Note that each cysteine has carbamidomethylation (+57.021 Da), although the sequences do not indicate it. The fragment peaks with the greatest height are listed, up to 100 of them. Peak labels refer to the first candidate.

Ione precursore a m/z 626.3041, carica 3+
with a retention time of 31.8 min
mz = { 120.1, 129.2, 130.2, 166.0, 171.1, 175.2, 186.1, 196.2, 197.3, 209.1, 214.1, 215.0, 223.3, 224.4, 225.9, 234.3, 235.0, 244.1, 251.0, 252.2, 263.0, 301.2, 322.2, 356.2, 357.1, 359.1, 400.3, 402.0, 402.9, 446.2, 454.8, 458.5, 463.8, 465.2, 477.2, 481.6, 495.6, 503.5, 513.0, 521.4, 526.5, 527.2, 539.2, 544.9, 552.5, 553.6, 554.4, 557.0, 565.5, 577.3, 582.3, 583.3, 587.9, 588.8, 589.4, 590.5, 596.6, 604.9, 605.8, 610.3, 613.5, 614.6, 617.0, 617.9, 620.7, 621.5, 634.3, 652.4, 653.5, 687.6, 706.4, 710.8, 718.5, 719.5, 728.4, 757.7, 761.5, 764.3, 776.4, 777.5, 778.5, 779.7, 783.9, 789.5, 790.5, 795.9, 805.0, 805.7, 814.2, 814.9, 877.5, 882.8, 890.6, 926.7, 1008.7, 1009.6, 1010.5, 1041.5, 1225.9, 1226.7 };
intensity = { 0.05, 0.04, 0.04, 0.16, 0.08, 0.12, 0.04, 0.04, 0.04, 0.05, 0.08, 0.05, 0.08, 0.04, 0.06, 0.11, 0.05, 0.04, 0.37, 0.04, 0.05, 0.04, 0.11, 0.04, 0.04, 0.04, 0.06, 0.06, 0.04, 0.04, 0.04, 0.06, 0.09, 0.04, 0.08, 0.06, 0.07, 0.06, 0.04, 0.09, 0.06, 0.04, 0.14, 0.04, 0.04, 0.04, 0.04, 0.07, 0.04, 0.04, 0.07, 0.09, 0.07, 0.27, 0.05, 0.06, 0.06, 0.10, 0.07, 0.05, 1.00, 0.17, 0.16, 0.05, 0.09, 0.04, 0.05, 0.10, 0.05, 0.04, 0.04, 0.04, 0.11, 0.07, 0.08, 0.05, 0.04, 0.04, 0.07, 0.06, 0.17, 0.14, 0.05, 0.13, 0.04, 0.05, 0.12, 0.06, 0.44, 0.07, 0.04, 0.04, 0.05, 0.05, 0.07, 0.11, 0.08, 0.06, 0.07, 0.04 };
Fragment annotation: 175.2 [y1] | 458.5 [y4] | 589.4 [y5] | 718.5 [y6] | 789.5 [y7] | 926.7 [y8] | 463.8 [y8²⁺] | 1041.5 [y9] | 521.4 [y9²⁺] | 613.5 [y11²⁺] | 778.5 [y14²⁺] | 814.2 [y15²⁺] | 588.8 [y16³⁺] | 251.0 [b2] | 322.2 [b3] | 652.4 [b6] | 805.0 [y15-H2O²⁺] | 223.3 [a2] | 620.7 [precursor-H2O³⁺] | 653.5 [b6+i] | 719.5 [y6+i] | 790.5 [y7+i]
Assignment: IHATNDPSDHAEMVAIR (confidence 99%)
Modified residues: none
Elemental formula: C78H125N25O27S
Matched intensity: 44%
Bonds covered: 11 of 16
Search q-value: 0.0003

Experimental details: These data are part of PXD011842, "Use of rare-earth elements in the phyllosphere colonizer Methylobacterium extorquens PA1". The sample under study is from Methylorubrum extorquens PA1. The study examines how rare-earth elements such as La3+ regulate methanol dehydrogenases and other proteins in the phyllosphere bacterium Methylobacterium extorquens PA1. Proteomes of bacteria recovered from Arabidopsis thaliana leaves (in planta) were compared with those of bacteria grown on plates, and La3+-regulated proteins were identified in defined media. Conditions of this sample: strain: PA1; material: bacterial cells. Proteolytic enzyme: trypsin. The instrument was Orbitrap Fusion, and the fragmentation method was HCD. Fragments were measured at unit resolution, so match them within 0.5 m/z.